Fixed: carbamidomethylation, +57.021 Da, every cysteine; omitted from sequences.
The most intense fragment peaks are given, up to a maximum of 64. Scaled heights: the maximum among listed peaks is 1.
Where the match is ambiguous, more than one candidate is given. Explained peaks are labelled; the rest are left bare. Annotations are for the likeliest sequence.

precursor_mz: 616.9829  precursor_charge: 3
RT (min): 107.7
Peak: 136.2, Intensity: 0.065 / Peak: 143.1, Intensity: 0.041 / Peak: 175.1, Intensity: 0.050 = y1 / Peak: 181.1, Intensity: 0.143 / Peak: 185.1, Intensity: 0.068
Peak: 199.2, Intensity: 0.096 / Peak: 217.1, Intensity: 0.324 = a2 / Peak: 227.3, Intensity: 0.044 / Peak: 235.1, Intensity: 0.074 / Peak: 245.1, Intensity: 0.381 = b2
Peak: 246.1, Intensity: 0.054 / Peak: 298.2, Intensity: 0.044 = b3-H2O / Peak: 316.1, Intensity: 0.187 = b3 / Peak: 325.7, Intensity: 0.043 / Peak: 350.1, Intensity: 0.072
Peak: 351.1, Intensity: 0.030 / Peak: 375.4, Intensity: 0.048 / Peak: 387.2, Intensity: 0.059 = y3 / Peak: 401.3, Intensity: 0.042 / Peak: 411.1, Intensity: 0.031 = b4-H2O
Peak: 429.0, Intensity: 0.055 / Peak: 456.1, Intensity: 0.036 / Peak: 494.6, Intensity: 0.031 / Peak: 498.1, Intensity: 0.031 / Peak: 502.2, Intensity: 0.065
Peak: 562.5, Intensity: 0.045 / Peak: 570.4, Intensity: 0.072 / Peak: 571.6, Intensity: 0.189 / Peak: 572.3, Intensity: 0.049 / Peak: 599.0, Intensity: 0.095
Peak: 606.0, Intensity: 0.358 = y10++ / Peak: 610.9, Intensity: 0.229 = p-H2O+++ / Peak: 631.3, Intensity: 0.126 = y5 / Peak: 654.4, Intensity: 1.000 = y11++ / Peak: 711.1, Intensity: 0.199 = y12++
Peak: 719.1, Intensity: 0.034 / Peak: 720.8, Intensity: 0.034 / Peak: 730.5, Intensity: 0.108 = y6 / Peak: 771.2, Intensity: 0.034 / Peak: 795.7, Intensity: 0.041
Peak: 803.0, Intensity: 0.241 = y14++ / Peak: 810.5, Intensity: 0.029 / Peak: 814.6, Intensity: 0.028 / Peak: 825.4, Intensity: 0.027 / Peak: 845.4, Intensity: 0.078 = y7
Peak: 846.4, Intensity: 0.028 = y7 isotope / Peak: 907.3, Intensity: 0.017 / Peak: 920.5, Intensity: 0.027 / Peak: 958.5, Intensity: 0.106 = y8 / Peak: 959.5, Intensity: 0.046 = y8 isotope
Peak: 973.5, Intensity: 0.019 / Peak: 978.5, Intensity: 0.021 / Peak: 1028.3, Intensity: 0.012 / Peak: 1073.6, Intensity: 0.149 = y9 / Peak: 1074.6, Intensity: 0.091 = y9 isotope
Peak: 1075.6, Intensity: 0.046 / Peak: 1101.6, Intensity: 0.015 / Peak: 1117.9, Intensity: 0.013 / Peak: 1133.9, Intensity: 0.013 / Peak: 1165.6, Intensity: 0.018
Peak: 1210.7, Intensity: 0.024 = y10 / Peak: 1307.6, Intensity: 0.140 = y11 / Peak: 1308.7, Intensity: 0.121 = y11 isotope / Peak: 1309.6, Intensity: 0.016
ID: DEALIPHDLDVEDVLR
Confidence: 0.99
Next best: none
Modifications: none
Calculated monoisotopic mass: 1847.9265 Da
Precursor error: +0.2 ppm
Explained intensity: 68%
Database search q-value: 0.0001
Source protein: Integral membrane protein 2 (itm2ba, Q803H7)
Residues: 21-36
Measured neutral mass: 1847.927 Da

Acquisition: Biological source: Danio rerio. The sample: material: extracellular vesicles. Protease for the digest: trypsin. The spectra come from LTQ Orbitrap, and fragmentation was by HCD. MS2 resolution: low (0.5 m/z tolerance).